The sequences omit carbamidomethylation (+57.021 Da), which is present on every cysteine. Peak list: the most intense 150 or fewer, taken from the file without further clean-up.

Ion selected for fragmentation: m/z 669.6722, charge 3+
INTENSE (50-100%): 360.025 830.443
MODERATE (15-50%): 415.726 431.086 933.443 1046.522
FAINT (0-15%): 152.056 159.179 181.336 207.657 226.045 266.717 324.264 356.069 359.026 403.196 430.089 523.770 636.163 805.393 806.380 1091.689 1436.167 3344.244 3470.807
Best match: SLRDFADQLMPLVNMEK
Certainty: probable, 90%
Next best: none in contention
Chemical formula: C87H143N23O27S2
Bonds covered: 4 of 16
Measured neutral mass: 2005.995 Da
Order not shown by the fragments: S1-D7, P11-K17
Marked peaks: b_7 2+ at 403.20; y_7 2+ at 415.73; b_9 2+ at 523.77; b_7 at 805.39; y_7 at 830.44; b_8 at 933.44; b_9 at 1046.52

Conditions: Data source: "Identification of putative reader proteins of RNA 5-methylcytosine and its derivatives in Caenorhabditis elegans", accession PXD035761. Taxonomy: Caenorhabditis elegans. Sample details: material: whole worm lysate, RNA bait pulldown; time: gravid adult; medium: NGM plates with E. coli HB101. Peptides were produced with trypsin as the protease. For these measurements the instrument was Q Exactive. The peak lists were processed by MaxQuant, which moves fragments of known charge to their 1+ m/z.